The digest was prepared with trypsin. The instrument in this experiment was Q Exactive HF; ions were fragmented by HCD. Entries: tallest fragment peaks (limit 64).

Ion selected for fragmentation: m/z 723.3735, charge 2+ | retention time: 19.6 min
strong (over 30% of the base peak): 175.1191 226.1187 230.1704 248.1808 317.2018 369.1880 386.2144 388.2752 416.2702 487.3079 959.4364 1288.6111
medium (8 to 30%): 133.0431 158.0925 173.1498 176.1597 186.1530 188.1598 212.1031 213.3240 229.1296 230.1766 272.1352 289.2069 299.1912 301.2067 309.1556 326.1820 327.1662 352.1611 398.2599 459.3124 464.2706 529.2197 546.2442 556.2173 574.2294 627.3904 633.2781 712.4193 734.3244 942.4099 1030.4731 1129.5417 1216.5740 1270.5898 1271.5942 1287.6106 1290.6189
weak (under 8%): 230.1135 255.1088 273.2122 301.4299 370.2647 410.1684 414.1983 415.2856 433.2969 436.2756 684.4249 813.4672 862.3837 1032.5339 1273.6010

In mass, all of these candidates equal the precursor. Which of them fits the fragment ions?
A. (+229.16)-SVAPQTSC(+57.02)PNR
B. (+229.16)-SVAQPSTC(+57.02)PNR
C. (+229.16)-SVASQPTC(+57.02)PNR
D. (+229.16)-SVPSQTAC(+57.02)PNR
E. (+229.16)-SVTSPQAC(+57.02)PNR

A
Tally of matched b and y ions: 14 for A, 11 for B, 9 for C, 7 for D and 7 for E.

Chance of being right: 0.99
Labelled peaks:
| m/z | ion |
|---|---|
| 133.0431 | immonium C(cam) |
| 158.0925 | y1-NH3+ |
| 175.1191 | y1+ |
| 212.1031 | PN internal |
| 226.1187 | PQ internal |
| 230.1135 | QT internal |
| 230.1704 | tag ion |
| 272.1352 | y2-NH3+ |
| 289.2069 | a1+ |
| 309.1556 | PQT-H2O internal |
| 317.2018 | b1+ |
| 327.1662 | PQT internal |
| 369.1880 | y3-NH3+ |
| 386.2144 | y3+ |
| 388.2752 | a2+ |
| 398.2599 | b2-H2O+ |
| 414.1983 | PQTS internal |
| 416.2702 | b2+ |
| 459.3124 | a3+ |
| 487.3079 | b3+ |
| 529.2197 | y4-NH3+ |
| 546.2442 | y4+ |
| 574.2294 | PQTSC(+57.02) internal |
| 633.2781 | y5+ |
| 684.4249 | a5+ |
| 712.4193 | b5+ |
| 734.3244 | y6+ |
| 813.4672 | b6+ |
| 862.3837 | y7+ |
| 942.4099 | y8-NH3+ |
| 959.4364 | y8+ |
| 1030.4731 | y9+ |
| 1129.5417 | y10+ |